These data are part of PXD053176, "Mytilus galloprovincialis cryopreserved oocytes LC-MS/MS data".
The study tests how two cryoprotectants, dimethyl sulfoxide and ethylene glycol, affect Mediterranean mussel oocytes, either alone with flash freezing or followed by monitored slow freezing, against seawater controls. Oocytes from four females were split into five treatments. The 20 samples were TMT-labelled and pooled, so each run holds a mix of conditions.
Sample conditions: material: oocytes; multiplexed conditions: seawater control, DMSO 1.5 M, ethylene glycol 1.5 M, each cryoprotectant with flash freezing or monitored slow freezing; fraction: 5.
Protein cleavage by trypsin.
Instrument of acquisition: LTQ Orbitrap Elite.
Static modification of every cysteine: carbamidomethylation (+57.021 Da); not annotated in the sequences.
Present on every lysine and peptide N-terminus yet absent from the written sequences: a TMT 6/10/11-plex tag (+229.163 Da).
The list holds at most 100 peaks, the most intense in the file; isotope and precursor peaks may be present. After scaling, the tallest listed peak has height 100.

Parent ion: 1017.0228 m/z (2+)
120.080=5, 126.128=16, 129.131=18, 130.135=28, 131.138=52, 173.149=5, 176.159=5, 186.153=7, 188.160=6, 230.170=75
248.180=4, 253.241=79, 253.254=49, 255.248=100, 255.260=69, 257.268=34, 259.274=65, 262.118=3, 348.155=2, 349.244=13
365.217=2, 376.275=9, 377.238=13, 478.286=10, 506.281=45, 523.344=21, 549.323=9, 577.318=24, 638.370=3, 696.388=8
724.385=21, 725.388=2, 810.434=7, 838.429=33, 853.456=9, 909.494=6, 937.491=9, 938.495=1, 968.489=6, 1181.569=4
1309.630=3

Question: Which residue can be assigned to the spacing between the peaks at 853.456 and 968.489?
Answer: It works out to 115.033, which fits aspartate (D) (residue mass 115.027).

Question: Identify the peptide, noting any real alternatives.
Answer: FEAFNVQDTNDFK
Assignment confidence: confident

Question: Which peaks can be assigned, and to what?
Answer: y1 at 376.275, y2 at 523.344, y3 at 638.370, y5 at 853.456, y6 at 968.489, b1 at 377.238, b2 at 506.281, b3 at 577.318, b4 at 724.385, b5 at 838.429, b6 at 937.491, a1 at 349.244, a2 at 478.286, a3 at 549.323, a4 at 696.388, a5 at 810.434, int. EAF at 348.155, immonium F at 120.080, intact tag at 230.170, reporter at 126.128, reporter at 129.131, reporter at 130.135, reporter at 131.138, b4+i at 725.388, b6+i at 938.495

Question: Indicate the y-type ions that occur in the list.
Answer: y1, y2, y3, y5 and y6.